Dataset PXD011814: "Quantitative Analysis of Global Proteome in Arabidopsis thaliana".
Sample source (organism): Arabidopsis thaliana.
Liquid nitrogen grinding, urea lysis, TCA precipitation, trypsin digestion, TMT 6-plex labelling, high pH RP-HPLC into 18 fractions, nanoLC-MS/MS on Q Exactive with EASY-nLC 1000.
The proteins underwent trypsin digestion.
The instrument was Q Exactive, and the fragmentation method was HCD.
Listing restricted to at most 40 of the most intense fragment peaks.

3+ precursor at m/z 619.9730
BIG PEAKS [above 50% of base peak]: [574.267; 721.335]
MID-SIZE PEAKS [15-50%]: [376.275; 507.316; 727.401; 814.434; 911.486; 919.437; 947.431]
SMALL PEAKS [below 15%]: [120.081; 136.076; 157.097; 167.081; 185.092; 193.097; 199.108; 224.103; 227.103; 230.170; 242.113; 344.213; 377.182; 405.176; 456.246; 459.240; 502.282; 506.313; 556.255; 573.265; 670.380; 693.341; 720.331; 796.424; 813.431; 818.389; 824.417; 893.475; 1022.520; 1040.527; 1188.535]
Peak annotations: 574.267 (b3) | 721.335 (b4) | 507.316 (y2) | 947.431 (b6) | 814.434 (y5) | 727.401 (y4) | 376.275 (y1) | 911.486 (y6) | 919.437 (a6) | 227.103 (internal-PE) | 670.380 (y3) | 230.170 (whole tag) | 456.246 (y6++) | 693.341 (a4) | 136.076 (Y immonium) | 459.240 (b2) | 157.097 (internal-PS-CO) | 185.092 (internal-PS) | 224.103 (internal-PSG-H2O) | 818.389 (b5) | 199.108 (internal-PE-CO) | 242.113 (internal-PSG) | 120.081 (F immonium) | 344.213 (b1) | 405.176 (internal-PSGY) | 796.424 (y5-H2O) | 893.475 (y6-H2O) | 1022.520 (y7-H2O) | 167.081 (internal-PS-H2O) | 1040.527 (y7) | 556.255 (b3-H2O) | 1188.535 (b9)
Top hit: [TMT6plex]-NDDFPEPSGYMK[TMT6plex]
Confidence: 99%
Chemical formula: C77[13C]8H126N16[15N]2O26S | Calculated monoisotopic mass: 1856.9020 Da | Error: -2.6 ppm | Matched intensity: 95%